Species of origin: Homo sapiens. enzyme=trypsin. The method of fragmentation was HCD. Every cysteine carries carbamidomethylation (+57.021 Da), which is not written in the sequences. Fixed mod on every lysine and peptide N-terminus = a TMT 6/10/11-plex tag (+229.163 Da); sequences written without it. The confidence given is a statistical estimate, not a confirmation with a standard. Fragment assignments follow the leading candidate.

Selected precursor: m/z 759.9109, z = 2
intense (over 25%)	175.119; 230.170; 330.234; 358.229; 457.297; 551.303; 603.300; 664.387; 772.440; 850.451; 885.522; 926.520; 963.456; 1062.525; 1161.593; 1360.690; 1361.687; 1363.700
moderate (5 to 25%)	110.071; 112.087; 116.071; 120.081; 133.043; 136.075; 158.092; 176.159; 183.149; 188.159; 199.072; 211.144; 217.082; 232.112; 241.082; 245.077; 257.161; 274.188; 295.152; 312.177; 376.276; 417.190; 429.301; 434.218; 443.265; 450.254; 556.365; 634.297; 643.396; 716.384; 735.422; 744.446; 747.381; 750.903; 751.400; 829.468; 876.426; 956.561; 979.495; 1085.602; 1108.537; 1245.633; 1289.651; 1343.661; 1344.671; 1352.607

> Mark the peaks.
imm. R-NH3 = 112.087, imm. C(cam) = 133.043, y1-NH3 = 158.092, y1 = 175.119, int SE-H2O = 199.072, int SE = 217.082, whole tag = 230.170, y2-NH3 = 257.161, y2 = 274.188, a1 = 330.234, b1 = 358.229, y3-NH3 = 417.190, a2 = 429.301, y3 = 434.218, b2 = 457.297, b3 = 556.365, y5 = 634.297, b4 = 643.396, a5 = 744.446, y6 = 747.381, precursor-H2O++ = 750.903, precursor-NH3++ = 751.400, b5 = 772.440, y7 = 876.426, b6 = 885.522, b7 = 956.561, y8 = 963.456, y9 = 1062.525, b8 = 1085.602, y10 = 1161.593, b9 = 1245.633

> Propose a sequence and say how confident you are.
QVVSELAECVR
Estimated probability: 0.99

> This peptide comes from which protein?
Gem-associated protein 4 (GEMIN4, P57678), residues 374 to 384.